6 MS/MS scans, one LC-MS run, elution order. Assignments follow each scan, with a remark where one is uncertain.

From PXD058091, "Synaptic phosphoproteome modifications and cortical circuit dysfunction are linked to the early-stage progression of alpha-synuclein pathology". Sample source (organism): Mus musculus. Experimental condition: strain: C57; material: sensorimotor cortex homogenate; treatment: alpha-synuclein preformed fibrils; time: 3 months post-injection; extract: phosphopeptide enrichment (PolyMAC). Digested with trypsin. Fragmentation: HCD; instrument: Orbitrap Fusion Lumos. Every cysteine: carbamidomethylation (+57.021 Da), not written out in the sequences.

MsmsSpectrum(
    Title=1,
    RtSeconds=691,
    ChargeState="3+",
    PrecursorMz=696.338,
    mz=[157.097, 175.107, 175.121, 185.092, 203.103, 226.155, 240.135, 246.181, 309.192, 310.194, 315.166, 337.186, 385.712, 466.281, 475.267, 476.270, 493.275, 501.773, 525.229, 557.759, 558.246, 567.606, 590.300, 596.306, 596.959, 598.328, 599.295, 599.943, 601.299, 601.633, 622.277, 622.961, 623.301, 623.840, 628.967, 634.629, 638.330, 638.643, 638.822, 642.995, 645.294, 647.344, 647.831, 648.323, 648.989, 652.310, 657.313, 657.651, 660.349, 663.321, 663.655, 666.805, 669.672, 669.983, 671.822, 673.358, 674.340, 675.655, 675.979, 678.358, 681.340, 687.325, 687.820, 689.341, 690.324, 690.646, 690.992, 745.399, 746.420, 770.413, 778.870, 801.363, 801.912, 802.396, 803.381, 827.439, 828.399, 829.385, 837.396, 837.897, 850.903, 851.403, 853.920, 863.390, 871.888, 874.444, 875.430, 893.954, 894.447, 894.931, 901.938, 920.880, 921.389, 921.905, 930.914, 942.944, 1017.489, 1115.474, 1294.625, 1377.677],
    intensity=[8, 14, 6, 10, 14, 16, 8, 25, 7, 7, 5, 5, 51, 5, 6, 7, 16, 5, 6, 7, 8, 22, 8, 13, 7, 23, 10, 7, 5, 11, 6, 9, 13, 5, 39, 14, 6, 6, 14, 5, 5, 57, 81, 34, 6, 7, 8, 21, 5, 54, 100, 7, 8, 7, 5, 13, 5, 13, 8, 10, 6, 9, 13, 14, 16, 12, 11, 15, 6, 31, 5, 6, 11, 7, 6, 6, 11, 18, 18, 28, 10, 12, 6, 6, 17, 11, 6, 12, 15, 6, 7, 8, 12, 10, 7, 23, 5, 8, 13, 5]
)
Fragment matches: 175.121 -> y1 +R, 673.358 -> y6, 337.186 -> y6^2, 770.413 -> y7 +P, 385.712 -> y7^2, 599.295 -> y12^2, 1294.625 -> y13 +P, 647.831 -> y13^2, 850.903 -> y16^2 +PKT[Phospho], 942.944 -> y18^2 +PS, 628.967 -> y18^3, 203.103 -> b2 +TT, 590.300 -> y12-H2O^2, 638.822 -> y13-H2O^2, 1377.677 -> y14-H3PO4, 689.341 -> y14-H3PO4^2, 801.912 -> y16-H3PO4^2, 893.954 -> y18-H3PO4^2, 185.092 -> b2-H2O, 175.107 -> a2, 690.324 -> prec-H2O^3, 690.646 -> prec-NH3^3, 525.229 -> PPGSGE internal, 596.306 -> PPKSGE internal, 851.403 -> y16^2 M+1
Candidate: TTPSPKT[Phospho]PPGSGEPPKSGER, probability 85%; or other, probability 15%
Taxon: Mus musculus; Observed mass: 2085.992 Da; Order not fixed by the main ion series: P3-S4, P5-T7, P9-E13, P15-E19

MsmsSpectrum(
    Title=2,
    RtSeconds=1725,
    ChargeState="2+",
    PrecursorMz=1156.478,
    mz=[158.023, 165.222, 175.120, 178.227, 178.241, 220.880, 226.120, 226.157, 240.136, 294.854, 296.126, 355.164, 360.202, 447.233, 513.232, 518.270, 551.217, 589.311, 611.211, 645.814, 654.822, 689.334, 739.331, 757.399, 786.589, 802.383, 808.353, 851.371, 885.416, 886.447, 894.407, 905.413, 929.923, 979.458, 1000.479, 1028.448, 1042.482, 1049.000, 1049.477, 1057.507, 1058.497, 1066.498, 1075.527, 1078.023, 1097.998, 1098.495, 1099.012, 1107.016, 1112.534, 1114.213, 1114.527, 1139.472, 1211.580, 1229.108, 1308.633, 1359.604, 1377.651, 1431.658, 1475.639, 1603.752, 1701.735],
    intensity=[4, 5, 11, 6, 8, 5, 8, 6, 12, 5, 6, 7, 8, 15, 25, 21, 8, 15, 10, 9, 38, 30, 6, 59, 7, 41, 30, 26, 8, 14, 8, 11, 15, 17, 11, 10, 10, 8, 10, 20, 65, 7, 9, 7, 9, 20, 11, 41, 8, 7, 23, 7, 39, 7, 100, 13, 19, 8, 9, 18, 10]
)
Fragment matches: 175.120 -> y1 +R, 360.202 -> y3 +GQ, 447.233 -> y4 +S, 518.270 -> y5 +A, 589.311 -> y6 +A, 757.399 -> y8 +PA, 886.447 -> y9 +E, 1000.479 -> y10 +N, 1057.507 -> y11 +G, 1114.527 -> y12 +G, 1211.580 -> y13 +P, 1308.633 -> y14 +P, 654.822 -> y14^2, 1475.639 -> y15 +S[Phospho], 1701.735 -> y17 +PE, 851.371 -> y17^2, 611.211 -> b6, 645.814 -> y14-H2O^2, 1377.651 -> y15-H3PO4, 689.334 -> y15-H3PO4^2, 1603.752 -> y17-H3PO4, 802.383 -> y17-H3PO4^2, 1028.448 -> y21-H3PO4^2, 240.136 -> b3-H2O, 513.232 -> b6-H3PO4, 739.331 -> b8-H3PO4
Candidate: ASVAS[Phospho]DPES[Phospho]PPGGNEPAAASGQR, probability 50%; or AS[Phospho]VASDPES[Phospho]PPGGNEPAAASGQR, probability 50%
Taxon: Mus musculus; Observed mass: 2310.941 Da

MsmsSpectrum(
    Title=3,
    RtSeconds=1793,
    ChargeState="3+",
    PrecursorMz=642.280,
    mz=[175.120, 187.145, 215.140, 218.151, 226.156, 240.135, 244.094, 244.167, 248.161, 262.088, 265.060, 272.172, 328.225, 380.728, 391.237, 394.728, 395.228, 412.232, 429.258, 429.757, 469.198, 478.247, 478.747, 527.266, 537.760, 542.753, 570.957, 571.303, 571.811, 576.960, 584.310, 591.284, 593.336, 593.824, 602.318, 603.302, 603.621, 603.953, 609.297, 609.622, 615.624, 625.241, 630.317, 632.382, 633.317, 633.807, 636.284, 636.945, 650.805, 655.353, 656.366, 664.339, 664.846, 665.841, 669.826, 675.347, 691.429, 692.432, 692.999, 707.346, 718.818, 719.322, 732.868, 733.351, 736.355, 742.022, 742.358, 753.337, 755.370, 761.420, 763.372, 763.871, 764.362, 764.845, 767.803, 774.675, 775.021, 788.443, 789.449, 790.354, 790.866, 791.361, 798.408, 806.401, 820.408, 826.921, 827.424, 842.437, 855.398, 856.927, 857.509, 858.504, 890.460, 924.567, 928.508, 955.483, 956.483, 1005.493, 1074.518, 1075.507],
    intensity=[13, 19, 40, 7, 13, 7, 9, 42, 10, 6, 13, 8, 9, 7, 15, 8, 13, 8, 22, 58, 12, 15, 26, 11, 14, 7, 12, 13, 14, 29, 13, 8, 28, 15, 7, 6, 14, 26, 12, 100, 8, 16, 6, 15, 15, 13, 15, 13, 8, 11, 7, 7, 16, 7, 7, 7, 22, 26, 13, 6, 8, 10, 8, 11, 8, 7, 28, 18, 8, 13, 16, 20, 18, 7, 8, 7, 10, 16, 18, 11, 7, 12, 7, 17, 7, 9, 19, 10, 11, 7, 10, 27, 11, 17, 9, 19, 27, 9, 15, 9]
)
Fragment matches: 244.167 -> y2 +PK, 391.237 -> y3 +F, 632.382 -> y5 +LQ, 761.420 -> y6 +E, 890.460 -> y7 +E, 1005.493 -> y8 +D, 650.805 -> y10^2 +KS[Phospho], 625.241 -> b5, 753.337 -> b6 +K, 767.803 -> b12^2, 226.156 -> y2-H2O, 1074.518 -> y9-H3PO4, 537.760 -> y9-H3PO4^2, 412.232 -> b4-H3PO4, 527.266 -> b5-H3PO4, 655.353 -> b6-H3PO4, 469.198 -> b8-H3PO4^2, 718.818 -> b12-H3PO4^2, 609.622 -> prec-H3PO4^3, 636.284 -> prec-H2O^3, 719.322 -> b12-H3PO4^2 M+1
Candidate: S[Phospho]RSVDKS[Phospho]DEELQFPK, probability 65%; or SRS[Phospho]VDKS[Phospho]DEELQFPK, probability 35%
Taxon: Mus musculus; Observed mass: 1923.818 Da

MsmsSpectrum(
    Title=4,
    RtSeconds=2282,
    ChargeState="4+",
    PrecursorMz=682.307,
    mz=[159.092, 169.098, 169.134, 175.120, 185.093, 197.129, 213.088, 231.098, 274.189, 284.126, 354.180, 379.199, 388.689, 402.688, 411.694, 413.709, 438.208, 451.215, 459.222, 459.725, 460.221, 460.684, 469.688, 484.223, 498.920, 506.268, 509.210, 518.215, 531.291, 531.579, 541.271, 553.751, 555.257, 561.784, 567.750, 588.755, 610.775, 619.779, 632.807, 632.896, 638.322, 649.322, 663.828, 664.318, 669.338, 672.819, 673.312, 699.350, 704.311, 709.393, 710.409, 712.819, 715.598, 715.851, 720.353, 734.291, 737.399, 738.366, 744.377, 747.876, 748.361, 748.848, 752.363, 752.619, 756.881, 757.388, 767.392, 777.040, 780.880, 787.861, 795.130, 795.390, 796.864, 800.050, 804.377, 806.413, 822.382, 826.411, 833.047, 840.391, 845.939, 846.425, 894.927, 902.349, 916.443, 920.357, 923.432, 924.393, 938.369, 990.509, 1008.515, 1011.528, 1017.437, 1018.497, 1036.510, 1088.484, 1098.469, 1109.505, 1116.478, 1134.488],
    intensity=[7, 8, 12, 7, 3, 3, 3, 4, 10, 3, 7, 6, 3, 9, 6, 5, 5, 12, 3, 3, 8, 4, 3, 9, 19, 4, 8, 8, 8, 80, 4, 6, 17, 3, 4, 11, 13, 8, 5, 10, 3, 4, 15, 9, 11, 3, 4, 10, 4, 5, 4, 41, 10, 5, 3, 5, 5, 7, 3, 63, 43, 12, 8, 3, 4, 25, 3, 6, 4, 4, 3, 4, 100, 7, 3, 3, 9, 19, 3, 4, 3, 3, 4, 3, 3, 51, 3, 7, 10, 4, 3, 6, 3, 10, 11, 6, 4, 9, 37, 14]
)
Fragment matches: 175.120 -> y1 +R, 274.189 -> y2 +V, 531.291 -> y4 +QE, 757.388 -> y6 +PE, 379.199 -> y6^2, 924.393 -> y7 +S[Phospho], 1109.505 -> y9 +GK, 555.257 -> y9^2, 619.779 -> y10^2 +E, 712.819 -> y11^2 +W, 796.864 -> y13^2 +PA, 531.579 -> y13^3, 894.927 -> y15^2 +PV, 777.040 -> y20^3, 231.098 -> b2 +ET, 938.369 -> b8, 469.688 -> b8^2, 518.215 -> b9^2 +P, 1134.488 -> b10 +V, 567.750 -> b10^2, 1098.469 -> b19^2, 826.411 -> y7-H3PO4, 413.709 -> y7-H3PO4^2, 1011.528 -> y9-H3PO4, 506.268 -> y9-H3PO4^2, 610.775 -> y10-H2O^2, 663.828 -> y11-H3PO4^2, 704.311 -> y11-NH3^2, 699.350 -> y12-H3PO4^2, 747.876 -> y13-H3PO4^2, 787.861 -> y13-H2O^2, 845.939 -> y15-H3PO4^2, 213.088 -> b2-H2O, 734.291 -> b6-H2O, 840.391 -> b8-H3PO4, 920.357 -> b8-H2O, 460.684 -> b8-H2O^2, 509.210 -> b9-H2O^2, 1036.510 -> b10-H3PO4, 1116.478 -> b10-H2O, 169.098 -> PA internal, 169.134 -> PV-CO internal, 197.129 -> PV internal, 284.126 -> GEP internal, 484.223 -> PAWE internal, 669.338 -> PAWEGK internal, 159.092 -> imm. W
Candidate: ETS[Phospho]PTRGEPVPAWEGKS[Phospho]PEQEVR, probability 90%; or ETSPT[Phospho]RGEPVPAWEGKS[Phospho]PEQEVR, probability 5%
Taxon: Mus musculus; Observed mass: 2725.199 Da; Order not fixed by the main ion series: E1-T2, P4-E8, P11-A12, G15-K16, P18-E19, Q20-E21

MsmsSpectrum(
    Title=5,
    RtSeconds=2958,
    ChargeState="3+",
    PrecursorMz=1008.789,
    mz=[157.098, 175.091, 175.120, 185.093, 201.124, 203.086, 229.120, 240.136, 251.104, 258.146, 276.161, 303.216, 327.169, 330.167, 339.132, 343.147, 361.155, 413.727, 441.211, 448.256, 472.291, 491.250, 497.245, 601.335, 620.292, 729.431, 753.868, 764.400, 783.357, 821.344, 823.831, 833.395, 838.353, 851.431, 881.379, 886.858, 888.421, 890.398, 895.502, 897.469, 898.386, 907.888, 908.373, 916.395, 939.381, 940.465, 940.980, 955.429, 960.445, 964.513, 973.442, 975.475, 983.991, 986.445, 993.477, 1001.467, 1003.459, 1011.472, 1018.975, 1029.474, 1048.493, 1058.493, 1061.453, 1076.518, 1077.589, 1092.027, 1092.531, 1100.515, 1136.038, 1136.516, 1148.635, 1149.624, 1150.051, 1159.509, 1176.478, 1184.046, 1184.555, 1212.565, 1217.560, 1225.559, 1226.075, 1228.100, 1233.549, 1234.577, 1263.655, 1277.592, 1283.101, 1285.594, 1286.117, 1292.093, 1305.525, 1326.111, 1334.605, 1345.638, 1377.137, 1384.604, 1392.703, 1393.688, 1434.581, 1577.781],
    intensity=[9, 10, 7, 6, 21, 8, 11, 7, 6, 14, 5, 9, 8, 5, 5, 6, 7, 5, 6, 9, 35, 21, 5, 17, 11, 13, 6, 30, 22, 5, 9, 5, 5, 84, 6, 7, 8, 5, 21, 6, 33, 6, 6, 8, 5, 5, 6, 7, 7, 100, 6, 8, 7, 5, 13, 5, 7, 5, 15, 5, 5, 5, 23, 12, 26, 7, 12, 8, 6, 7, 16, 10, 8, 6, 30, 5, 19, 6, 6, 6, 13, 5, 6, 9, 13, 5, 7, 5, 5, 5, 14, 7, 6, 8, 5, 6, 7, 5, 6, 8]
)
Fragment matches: 175.120 -> y1 +R, 472.291 -> y4 +PVT, 601.335 -> y5 +E, 764.400 -> y6 +Y, 851.431 -> y7 +S, 964.513 -> y8 +L, 1077.589 -> y9 +I, 1148.635 -> y10 +A, 1263.655 -> y11 +D, 1392.703 -> y12 +E, 1577.781 -> y14 +GQ, 940.465 -> y17^2 +SSK, 983.991 -> y18^2 +S, 1092.027 -> y20^2 +SE, 157.098 -> b2 +GV, 258.146 -> b3 +T, 975.475 -> y18-NH3^2, 1184.046 -> y22-H3PO4^2, 1234.577 -> y23-H3PO4^2, 240.136 -> b3-H2O, 327.169 -> b4-H2O, 441.211 -> b5-H2O, 1326.111 -> b26-H3PO4^2, 1092.531 -> y20^2 M+1
Candidate: GVTSNTS[Phospho]DSESSSKGQEDAILSYEPVTR, probability 80%; or GVTSNT[Phospho]SDSESSSKGQEDAILSYEPVTR, probability 10%; or GVTSNTSDS[Phospho]ESSSKGQEDAILSYEPVTR, probability 5%
Taxon: Mus musculus; Observed mass: 3023.345 Da

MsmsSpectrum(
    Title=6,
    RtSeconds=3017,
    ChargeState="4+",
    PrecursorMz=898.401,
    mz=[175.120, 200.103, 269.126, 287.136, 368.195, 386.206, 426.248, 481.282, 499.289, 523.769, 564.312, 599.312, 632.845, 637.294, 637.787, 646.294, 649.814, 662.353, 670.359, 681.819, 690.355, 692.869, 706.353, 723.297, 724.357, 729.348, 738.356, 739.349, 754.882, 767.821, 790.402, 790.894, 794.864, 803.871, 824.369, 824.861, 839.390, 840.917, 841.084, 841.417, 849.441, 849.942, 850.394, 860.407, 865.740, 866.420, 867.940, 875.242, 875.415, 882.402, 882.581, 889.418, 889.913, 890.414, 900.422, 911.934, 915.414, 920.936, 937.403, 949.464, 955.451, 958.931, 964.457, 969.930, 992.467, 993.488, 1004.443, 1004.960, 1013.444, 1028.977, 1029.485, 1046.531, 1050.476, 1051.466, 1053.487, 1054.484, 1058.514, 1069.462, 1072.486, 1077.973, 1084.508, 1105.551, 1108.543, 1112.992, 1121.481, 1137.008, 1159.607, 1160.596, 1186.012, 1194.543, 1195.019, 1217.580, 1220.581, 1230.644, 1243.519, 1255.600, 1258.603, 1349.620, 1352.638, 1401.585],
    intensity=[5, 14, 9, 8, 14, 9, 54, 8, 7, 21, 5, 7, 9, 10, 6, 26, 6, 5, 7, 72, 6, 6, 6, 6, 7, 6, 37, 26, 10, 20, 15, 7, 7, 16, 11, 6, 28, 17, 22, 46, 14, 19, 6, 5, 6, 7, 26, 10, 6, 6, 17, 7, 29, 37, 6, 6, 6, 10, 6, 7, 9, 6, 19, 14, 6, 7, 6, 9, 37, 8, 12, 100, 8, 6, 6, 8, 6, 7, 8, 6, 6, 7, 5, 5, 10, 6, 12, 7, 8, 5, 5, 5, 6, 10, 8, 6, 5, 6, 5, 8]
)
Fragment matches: 175.120 -> y1 +R, 426.248 -> y4 +PPG, 890.414 -> y8, 1046.531 -> y9 +R, 523.769 -> y9^2, 739.349 -> y14^2, 803.871 -> y15^2 +E, 839.390 -> y16^2 +A, 889.913 -> y17^2 +T, 969.930 -> y18^2 +C, 1013.444 -> y19^2 +S, 1077.973 -> y20^2 +E, 1121.481 -> y21^2 +S, 1186.012 -> y22^2 +E, 1243.519 -> y23^2 +D, 200.103 -> b2 +AQ, 287.136 -> b3 +S, 386.206 -> b4 +V, 499.289 -> b5 +L, 662.353 -> b6 +Y, 790.402 -> b7 +Q, 992.467 -> b9 +SD, 1105.551 -> b10 +L, 1220.581 -> b11 +D, 1349.620 -> b12 +E, 1029.485 -> y9-NH3, 1217.580 -> y11-NH3, 632.845 -> y13-H3PO4^2, 690.355 -> y14-H3PO4^2, 754.882 -> y15-H3PO4^2, 794.864 -> y15-H2O^2, 840.917 -> y17-H3PO4^2, 920.936 -> y18-H3PO4^2, 964.457 -> y19-H3PO4^2, 1004.443 -> y19-H2O^2, 1028.977 -> y20-H3PO4^2, 1069.462 -> y20-NH3^2, 1072.486 -> y21-H3PO4^2, 1137.008 -> y22-H3PO4^2, 1194.543 -> y23-H3PO4^2, 269.126 -> b3-H2O, 368.195 -> b4-H2O, 481.282 -> b5-H2O, 860.407 -> b8-NH3
Candidate: AQSVLYQSDLDESESCTAEDGATSRPLSS[Phospho]PPGR, probability 75%; or AQSVLYQSDLDESESCTAEDGATSRPLS[Phospho]SPPGR, probability 20%
Taxon: Mus musculus; Observed mass: 3589.575 Da